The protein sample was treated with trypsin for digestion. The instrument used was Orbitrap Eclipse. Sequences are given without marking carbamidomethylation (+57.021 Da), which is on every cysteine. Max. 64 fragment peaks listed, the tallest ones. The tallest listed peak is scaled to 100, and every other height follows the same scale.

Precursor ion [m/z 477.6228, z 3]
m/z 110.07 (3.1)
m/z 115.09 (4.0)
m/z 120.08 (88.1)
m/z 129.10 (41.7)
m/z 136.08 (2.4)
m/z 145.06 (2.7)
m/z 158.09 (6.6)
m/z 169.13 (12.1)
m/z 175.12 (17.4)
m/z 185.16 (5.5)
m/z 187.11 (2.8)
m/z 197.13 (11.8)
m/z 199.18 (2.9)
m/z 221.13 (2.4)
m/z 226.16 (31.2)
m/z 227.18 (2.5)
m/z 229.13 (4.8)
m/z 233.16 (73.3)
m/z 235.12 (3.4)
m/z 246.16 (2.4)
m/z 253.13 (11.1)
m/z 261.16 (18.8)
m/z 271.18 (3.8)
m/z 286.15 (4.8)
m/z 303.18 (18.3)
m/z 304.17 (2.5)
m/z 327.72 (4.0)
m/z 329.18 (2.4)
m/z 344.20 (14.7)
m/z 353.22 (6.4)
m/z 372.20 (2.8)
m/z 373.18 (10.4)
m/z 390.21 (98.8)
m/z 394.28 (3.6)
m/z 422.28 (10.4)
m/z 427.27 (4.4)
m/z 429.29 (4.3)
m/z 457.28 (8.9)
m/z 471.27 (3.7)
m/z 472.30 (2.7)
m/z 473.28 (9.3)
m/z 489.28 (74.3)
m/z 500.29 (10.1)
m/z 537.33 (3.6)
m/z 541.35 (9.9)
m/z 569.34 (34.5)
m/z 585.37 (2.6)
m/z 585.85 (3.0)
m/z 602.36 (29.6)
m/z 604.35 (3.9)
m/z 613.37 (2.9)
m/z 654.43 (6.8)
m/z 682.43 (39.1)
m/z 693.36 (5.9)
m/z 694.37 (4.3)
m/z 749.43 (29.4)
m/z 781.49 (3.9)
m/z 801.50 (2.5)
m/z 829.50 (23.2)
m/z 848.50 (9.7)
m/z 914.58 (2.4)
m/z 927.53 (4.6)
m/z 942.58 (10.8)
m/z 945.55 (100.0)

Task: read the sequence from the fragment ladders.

The precursor's neutral mass is 1429.847 Da, given m/z 477.6228 and charge 3+.

y series from the C-terminal end, starting value H2O + H+ (19.018):
y1 175.12: +156.10 = R
y2 246.16: +71.04 = A
y3 303.18: +57.02 = G
y4 390.21: +87.03 = S
y5 489.28: +99.07 = V
y6 602.36: +113.08 = L/I
y7 749.43: +147.07 = F
y8 848.50: +99.07 = V
y9 945.55: +97.05 = P
End of the y ladder to MH+: 485.30 = an unread stretch

Take a proton (1.007) as the start and read the b series from the N-terminus:
b2 261.16: +260.15 = maybe F + L/I; order not shown
b? 682.43: +421.27 = an unread stretch
b? 829.50: +147.07 = F
b? 942.58: +113.08 = L/I

The complement of y 945.55 lies 225.15 from b 261.16: maybe K + P; order not shown

So far the sequence reads [260.15 Da][225.15 Da]PVFLVSGAR, with masses in place of the unread parts. L = Leu or Ile.

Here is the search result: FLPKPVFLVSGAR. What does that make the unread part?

FL accounts for the 260.15 gap (calc. 260.152).
PK accounts for the 225.15 gap (calc. 225.148).
Whole peptide: calculated 1429.845 Da, measured 1429.847.

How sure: 99%
Annotation: immonium F 120.08; int(SG) 145.06; y1-NH3 158.09; int(PV-CO) 169.13; y1 175.12; int(VS) 187.11; int(PV) 197.13; int(PK) 226.16; y2-NH3 229.13; a2 233.16; y2 246.16; b2 261.16; y3-NH3 286.15; y3 303.18; int(PVF) 344.20; y4-H2O 372.20; y4-NH3 373.18; y4 390.21; int(PKPV) 422.28; int(PVFL) 457.28; y5-H2O 471.27; y9++ 473.28; y5 489.28; y10++ 537.33; int(PKPVF) 569.34; y11++ 585.85; y6 602.36; a6 654.43; b6 682.43; y7 749.43; a7 801.50; b7 829.50; y8 848.50; a8 914.58; y9-H2O 927.53; b8 942.58; y9 945.55